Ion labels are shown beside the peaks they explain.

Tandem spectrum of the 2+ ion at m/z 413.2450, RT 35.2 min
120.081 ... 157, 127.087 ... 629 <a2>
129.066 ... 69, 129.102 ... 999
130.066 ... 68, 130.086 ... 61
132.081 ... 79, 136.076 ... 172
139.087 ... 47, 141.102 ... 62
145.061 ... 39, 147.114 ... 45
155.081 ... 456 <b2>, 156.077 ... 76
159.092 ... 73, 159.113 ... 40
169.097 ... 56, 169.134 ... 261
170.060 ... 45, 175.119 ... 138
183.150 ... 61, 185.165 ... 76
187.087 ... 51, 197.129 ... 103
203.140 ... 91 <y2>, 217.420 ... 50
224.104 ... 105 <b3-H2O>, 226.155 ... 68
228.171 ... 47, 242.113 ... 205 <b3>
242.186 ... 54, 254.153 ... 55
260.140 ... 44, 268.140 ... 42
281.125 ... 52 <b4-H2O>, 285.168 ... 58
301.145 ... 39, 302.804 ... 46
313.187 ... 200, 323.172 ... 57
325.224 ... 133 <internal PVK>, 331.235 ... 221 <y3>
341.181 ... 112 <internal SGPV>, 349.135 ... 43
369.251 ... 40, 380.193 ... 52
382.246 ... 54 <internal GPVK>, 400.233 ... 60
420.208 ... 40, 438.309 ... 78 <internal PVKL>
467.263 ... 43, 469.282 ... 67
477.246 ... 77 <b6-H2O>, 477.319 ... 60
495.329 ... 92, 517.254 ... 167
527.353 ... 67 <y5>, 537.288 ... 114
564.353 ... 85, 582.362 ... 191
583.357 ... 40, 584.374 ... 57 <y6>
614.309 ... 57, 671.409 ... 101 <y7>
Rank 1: GPSGPVKLA (highly likely, 95%)
PTMs: none; Elemental formula: C37H64N10O11; Mass error: -0.2 ppm; Share of listed intensity explained: 34%; Cleavages seen: 5 of 8; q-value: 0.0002; Measured neutral mass: 824.475 Da; Residues the ladder does not order: G1-P2, P5-V6, L8-A9

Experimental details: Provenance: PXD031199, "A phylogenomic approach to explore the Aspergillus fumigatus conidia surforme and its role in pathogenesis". The sample: material: conidial surface peptides (trypsin shaving); medium: potato dextrose agar. Enzymatic digestion was performed using trypsin. The instrument in this experiment was Q Exactive HF.